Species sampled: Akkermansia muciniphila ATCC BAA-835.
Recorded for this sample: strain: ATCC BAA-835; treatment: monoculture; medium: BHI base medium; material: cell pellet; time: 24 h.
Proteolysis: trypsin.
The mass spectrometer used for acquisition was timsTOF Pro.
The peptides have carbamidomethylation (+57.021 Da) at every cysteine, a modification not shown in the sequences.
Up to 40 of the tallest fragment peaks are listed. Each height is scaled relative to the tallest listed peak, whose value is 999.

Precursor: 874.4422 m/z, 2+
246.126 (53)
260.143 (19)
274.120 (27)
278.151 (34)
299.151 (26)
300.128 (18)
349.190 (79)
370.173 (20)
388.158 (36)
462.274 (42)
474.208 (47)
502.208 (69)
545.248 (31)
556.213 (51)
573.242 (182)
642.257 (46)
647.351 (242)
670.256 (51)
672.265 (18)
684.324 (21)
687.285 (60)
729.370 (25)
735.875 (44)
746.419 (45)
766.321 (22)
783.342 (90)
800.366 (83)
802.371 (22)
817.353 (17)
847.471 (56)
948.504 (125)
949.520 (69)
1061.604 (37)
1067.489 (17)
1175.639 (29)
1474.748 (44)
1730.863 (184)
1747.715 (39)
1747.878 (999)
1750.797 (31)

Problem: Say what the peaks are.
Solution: a2 246.126 | y2-18 260.143 | b2 274.120 | y2 278.151 | int. NNA 300.128 | y3 349.190 | b3 388.158 | y4 462.274 | a4 474.208 | b4 502.208 | a5 545.248 | b5-17 556.213 | b5 573.242 | y6 647.351 | b6-17 670.256 | b6 687.285 | y14-17^2+ 729.370 | y7 746.419 | b7-17 783.342 | b7 800.366 | y8 847.471 | y9 948.504 | y10 1061.604 | y11 1175.639 | y14 1474.748 | p 1747.878

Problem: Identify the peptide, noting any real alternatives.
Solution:
* CLNNANITTVGQLAMK (prob. 99%)

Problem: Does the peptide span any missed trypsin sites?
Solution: None were missed.

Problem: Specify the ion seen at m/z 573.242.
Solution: That peak, m/z 573.242, is b5: the first 5 residues (CLNNA), charge 1+.

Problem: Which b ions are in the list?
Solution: b2, b3, b4, b5, b6 and b7.